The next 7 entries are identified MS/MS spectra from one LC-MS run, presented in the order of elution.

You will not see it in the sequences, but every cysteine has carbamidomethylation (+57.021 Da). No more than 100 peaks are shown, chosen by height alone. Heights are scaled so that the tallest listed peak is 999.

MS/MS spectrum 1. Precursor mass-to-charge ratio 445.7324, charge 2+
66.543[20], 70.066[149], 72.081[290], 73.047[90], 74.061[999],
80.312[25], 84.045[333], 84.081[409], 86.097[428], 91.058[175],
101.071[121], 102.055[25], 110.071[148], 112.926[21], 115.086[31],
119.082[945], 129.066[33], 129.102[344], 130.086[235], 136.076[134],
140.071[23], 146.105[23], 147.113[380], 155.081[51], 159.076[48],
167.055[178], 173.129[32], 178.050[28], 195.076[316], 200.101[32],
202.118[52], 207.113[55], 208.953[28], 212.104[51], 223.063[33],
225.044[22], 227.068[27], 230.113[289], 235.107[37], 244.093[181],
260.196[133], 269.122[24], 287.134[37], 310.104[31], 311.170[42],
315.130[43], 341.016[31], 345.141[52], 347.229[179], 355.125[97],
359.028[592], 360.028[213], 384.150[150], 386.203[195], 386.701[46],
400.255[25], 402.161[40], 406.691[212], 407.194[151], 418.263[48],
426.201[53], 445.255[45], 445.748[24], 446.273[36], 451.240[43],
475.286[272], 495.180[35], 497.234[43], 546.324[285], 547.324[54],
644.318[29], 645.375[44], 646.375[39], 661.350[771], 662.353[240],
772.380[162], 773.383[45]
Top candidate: TQDAGASIK
Certainty: secure
Stretches of unproven order: T1-Q2
Interpreted peaks:
m/z 147.113: y1
m/z 260.196: y2
m/z 347.229: y3
m/z 418.263: y4
m/z 475.286: y5
m/z 546.324: y6
m/z 661.350: y7
m/z 230.113: b2
m/z 345.141: b3
m/z 129.102: y1-H2O
m/z 130.086: y1-NH3
m/z 400.255: y4-H2O
m/z 644.318: y7-NH3
m/z 772.380: y8-NH3
m/z 386.203: y8-H2O++
m/z 212.104: b2-H2O
m/z 74.061: a1
m/z 202.118: a2
m/z 129.066: int AG
m/z 159.076: int AS
m/z 200.101: int AGA
m/z 244.093: int QD
m/z 287.134: int AGAS
m/z 315.130: int QDA
m/z 84.045: immonium Q-NH3
m/z 84.081: immonium K-NH3
m/z 86.097: immonium L/I
m/z 101.071: immonium Q
m/z 386.701: y8-H2O++ M+1
m/z 547.324: y6 M+1
m/z 662.353: y7 M+1
m/z 773.383: y8-NH3 M+1

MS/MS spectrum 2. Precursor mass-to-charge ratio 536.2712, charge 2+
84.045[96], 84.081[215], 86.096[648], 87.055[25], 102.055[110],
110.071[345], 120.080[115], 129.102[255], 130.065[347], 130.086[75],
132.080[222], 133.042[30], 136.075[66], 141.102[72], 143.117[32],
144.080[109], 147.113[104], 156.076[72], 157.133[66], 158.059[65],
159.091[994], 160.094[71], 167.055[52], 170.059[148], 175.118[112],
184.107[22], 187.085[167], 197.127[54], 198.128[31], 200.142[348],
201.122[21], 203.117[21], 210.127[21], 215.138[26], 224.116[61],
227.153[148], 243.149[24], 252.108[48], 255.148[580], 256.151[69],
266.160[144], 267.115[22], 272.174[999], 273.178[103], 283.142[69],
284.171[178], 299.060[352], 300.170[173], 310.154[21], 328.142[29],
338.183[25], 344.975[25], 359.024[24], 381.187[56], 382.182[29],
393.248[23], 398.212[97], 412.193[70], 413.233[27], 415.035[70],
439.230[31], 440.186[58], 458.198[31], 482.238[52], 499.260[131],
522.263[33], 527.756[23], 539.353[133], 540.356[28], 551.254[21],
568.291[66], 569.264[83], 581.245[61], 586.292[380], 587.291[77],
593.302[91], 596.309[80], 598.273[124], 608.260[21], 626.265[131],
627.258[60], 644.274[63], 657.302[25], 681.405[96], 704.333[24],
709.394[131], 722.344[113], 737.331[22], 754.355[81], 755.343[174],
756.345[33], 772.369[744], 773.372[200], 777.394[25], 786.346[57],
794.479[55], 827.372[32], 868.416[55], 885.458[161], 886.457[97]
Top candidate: WLWSTNHK
Certainty: secure
Stretches of unproven order: none
Interpreted peaks:
m/z 147.113: y1
m/z 284.171: y2
m/z 398.212: y3
m/z 499.260: y4
m/z 586.292: y5
m/z 772.369: y6
m/z 885.458: y7
m/z 300.170: b2
m/z 129.102: y1-H2O
m/z 130.086: y1-NH3
m/z 266.160: y2-H2O
m/z 381.187: y3-NH3
m/z 482.238: y4-NH3
m/z 569.264: y5-NH3
m/z 754.355: y6-H2O
m/z 755.343: y6-NH3
m/z 272.174: a2
m/z 527.756: precursor-NH3++
m/z 252.108: int NH
m/z 440.186: int STNH
m/z 84.081: immonium K-NH3
m/z 86.096: immonium L/I
m/z 87.055: immonium N
m/z 110.071: immonium H
m/z 159.091: immonium W
m/z 160.094: immonium W M+1
m/z 273.178: a2 M+1
m/z 587.291: y5 M+1
m/z 756.345: y6-NH3 M+1
m/z 773.372: y6 M+1
m/z 886.457: y7 M+1

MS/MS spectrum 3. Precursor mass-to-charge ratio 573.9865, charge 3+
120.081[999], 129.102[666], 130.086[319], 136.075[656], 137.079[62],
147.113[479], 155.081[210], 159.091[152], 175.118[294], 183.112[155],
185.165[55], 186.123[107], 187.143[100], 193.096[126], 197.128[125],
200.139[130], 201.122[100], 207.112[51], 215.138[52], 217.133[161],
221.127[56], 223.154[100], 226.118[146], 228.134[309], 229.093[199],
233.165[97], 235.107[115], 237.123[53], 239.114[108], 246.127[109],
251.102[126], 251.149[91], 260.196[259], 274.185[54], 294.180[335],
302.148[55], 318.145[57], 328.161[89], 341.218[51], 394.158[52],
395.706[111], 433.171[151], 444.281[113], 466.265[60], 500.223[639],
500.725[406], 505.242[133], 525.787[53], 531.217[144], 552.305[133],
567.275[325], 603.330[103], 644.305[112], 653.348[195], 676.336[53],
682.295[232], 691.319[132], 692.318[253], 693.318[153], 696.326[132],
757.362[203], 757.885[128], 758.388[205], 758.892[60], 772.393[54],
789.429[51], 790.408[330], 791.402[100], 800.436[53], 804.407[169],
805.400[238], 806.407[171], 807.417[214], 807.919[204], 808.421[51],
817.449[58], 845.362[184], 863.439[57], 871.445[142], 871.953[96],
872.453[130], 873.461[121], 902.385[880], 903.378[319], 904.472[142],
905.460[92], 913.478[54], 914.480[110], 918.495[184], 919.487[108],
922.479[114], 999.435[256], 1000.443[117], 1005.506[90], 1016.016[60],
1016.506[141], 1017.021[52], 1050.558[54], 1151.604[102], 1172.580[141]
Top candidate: KNNVLTFIHTYEIK
Certainty: secure
Protein: Integrin alpha second immunoglobulin-like domain-containing protein (MEDL_62711, A0A8S3UYC4)
Organism: Mytilus edulis
Stretches of unproven order: K1-L5, Y11-E12
Interpreted peaks:
m/z 147.113: y1
m/z 260.196: y2
m/z 552.305: y4
m/z 653.348: y5
m/z 790.408: y6
m/z 395.706: y6++
m/z 1050.558: y8
m/z 525.787: y8++
m/z 1151.604: y9
m/z 817.449: b7
m/z 129.102: y1-H2O
m/z 130.086: y1-NH3
m/z 772.393: y6-H2O
m/z 226.118: b2-NH3
m/z 800.436: b7-NH3
m/z 328.161: int NNV
m/z 394.158: int TYE
m/z 531.217: int HTYE
m/z 120.081: immonium F
m/z 136.075: immonium Y
m/z 137.079: immonium Y M+1

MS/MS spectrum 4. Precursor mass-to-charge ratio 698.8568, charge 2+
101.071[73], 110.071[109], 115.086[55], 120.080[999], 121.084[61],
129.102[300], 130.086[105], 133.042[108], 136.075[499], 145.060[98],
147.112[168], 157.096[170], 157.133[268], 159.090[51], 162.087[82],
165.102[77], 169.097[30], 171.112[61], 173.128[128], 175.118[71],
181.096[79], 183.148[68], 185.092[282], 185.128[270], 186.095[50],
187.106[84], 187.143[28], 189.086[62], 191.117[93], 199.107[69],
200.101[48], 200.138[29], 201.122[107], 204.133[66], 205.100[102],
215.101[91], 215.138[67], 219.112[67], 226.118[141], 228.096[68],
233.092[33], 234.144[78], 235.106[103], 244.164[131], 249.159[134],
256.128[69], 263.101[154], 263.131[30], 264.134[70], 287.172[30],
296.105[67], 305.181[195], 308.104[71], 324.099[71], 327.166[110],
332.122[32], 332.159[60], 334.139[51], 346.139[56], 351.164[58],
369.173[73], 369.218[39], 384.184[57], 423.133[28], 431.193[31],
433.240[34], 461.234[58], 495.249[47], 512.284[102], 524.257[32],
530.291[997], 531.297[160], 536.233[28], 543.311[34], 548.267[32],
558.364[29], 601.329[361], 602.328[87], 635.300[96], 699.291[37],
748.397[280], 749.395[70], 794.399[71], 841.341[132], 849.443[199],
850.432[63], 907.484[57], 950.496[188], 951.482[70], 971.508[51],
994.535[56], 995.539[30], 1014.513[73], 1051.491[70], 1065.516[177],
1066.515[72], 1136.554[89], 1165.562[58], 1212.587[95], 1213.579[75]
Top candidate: LAFDTTFAPQTGK
Certainty: secure
Protein: VDAC2 (MEDL_32492, A0A8S3SPQ5)
Organism: Mytilus edulis
Stretches of unproven order: L1-A2
Interpreted peaks:
m/z 147.112: y1
m/z 204.133: y2
m/z 305.181: y3
m/z 433.240: y4
m/z 530.291: y5
m/z 601.329: y6
m/z 748.397: y7
m/z 849.443: y8
m/z 950.496: y9
m/z 1065.516: y10
m/z 1212.587: y11
m/z 185.128: b2
m/z 548.267: b5
m/z 129.102: y1-H2O
m/z 130.086: y1-NH3
m/z 187.106: y2-NH3
m/z 287.172: y3-H2O
m/z 512.284: y5-H2O
m/z 524.257: y10-H2O++
m/z 157.133: a2
m/z 169.097: int AP
m/z 191.117: int AF-CO
m/z 219.112: int AF
m/z 226.118: int PQ
m/z 235.106: int FD-CO
m/z 263.101: int FD
m/z 327.166: int PQT
m/z 334.139: int AFD
m/z 384.184: int PQTG
m/z 101.071: immonium Q
m/z 120.080: immonium F
m/z 121.084: immonium F M+1
m/z 531.297: y5 M+1
m/z 602.328: y6 M+1
m/z 749.395: y7 M+1
m/z 1066.515: y10 M+1

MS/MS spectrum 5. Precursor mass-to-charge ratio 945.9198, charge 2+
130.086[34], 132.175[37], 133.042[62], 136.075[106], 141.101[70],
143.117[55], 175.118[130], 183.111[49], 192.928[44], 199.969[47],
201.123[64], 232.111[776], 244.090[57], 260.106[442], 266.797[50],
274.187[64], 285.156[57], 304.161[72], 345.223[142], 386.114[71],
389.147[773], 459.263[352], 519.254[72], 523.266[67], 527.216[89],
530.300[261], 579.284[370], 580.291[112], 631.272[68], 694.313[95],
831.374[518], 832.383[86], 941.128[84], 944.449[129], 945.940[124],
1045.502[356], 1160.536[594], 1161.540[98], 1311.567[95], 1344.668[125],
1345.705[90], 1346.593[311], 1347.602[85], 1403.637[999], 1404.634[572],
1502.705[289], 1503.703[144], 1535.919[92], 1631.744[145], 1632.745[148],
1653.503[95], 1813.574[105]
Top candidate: CVEVGWDTLHDEFQR
Certainty: probable
Protein: Dynamin-like GTPase OPA1, mitochondrial (MEDL_40727, A0A8S3TBF0)
Organism: Mytilus edulis
Stretches of unproven order: C1-V2, T8-L9, E12-Q14
Interpreted peaks:
m/z 175.118: y1
m/z 579.284: y4
m/z 694.313: y5
m/z 831.374: y6
m/z 1045.502: y8
m/z 523.266: y8++
m/z 1160.536: y9
m/z 1346.593: y10
m/z 1403.637: y11
m/z 1502.705: y12
m/z 1631.744: y13
m/z 260.106: b2
m/z 389.147: b3
m/z 527.216: b5-H2O
m/z 133.042: a1
m/z 232.111: a2
m/z 580.291: y4 M+1
m/z 832.383: y6 M+1
m/z 1161.540: y9 M+1
m/z 1347.602: y10 M+1
m/z 1404.634: y11 M+1
m/z 1503.703: y12 M+1
m/z 1632.745: y13 M+1

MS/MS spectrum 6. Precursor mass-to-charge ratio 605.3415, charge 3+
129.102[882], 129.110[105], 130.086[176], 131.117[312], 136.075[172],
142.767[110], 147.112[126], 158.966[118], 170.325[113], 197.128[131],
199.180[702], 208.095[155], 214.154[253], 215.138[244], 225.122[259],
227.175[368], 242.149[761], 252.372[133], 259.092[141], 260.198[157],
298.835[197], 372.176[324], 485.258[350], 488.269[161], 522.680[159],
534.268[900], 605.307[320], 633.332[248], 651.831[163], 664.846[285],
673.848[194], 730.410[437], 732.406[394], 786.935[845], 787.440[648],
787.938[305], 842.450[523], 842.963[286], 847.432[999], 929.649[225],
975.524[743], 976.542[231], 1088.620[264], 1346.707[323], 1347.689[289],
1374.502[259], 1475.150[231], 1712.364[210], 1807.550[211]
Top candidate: IQIIEEIKDVVCNLK
Certainty: secure
Protein: CFAP44 (MEDL_50298, A0A8S3U6V3)
Organism: Mytilus edulis
Stretches of unproven order: I1-Q2, C12-N13
Interpreted peaks:
m/z 147.112: y1
m/z 260.198: y2
m/z 534.268: y4
m/z 633.332: y5
m/z 732.406: y6
m/z 847.432: y7
m/z 975.524: y8
m/z 488.269: y8++
m/z 1088.620: y9
m/z 1346.707: y11
m/z 673.848: y11++
m/z 786.935: y13++
m/z 242.149: b2
m/z 129.102: y1-H2O
m/z 130.086: y1-NH3
m/z 664.846: y11-H2O++
m/z 842.450: y14-NH3++
m/z 225.122: b2-NH3
m/z 214.154: a2
m/z 199.180: int II-CO
m/z 227.175: int II
m/z 259.092: int EE
m/z 372.176: int IEE
m/z 485.258: int IIEE
m/z 787.440: y13++ M+1
m/z 787.938: y13++ M+2

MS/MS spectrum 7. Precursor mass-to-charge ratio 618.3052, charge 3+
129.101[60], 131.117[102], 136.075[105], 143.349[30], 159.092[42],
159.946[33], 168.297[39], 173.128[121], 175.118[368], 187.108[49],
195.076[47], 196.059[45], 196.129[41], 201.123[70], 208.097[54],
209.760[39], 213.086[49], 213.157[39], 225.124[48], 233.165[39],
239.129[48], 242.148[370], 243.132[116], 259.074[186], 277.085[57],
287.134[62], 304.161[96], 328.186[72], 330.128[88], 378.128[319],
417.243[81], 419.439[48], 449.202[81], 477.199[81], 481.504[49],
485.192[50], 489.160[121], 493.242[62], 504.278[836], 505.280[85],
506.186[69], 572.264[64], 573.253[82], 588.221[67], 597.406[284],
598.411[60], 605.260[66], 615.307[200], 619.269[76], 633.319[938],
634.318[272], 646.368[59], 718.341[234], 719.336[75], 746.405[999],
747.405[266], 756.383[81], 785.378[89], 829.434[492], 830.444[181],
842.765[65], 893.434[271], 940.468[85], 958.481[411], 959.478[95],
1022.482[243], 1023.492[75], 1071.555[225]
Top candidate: LQFDDVLEM[+15.9949]LESLER
Certainty: secure
Protein: VPS13A_C (MEDL_35126, A0A8S3ST88)
Organism: Mytilus edulis
Stretches of unproven order: L1-Q2, F3-V6
Interpreted peaks:
m/z 175.118: y1
m/z 304.161: y2
m/z 417.243: y3
m/z 504.278: y4
m/z 633.319: y5
m/z 746.405: y6
m/z 893.434: y7
m/z 1022.482: y8
m/z 242.148: b2
m/z 718.341: b6
m/z 287.134: y2-NH3
m/z 615.307: y5-H2O
m/z 958.481: y8-CH4SO
m/z 225.124: b2-NH3
m/z 173.128: int SL-CO
m/z 201.123: int SL
m/z 213.157: int VL
m/z 243.132: int LE
m/z 259.074: int EM[+15.9949]-H2O
m/z 277.085: int EM[+15.9949]
m/z 328.186: int DVL
m/z 330.128: int DDV
m/z 378.128: int FDD
m/z 477.199: int FDDV
m/z 506.186: int QFDD
m/z 505.280: y4 M+1
m/z 634.318: y5 M+1
m/z 747.405: y6 M+1
m/z 959.478: y8-CH4SO M+1
m/z 1023.492: y8 M+1

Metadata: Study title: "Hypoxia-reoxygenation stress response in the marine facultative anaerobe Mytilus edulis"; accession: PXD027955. The biological material was derived from Mytilus edulis. Experimental condition: material: digestive gland mitochondria; extract: phosphoprotein enrichment; treatment: hypoxia-reoxygenation (10 min anoxia, 15 min reoxygenation). The peptides result from digestion with trypsin. Spectra from Q Exactive.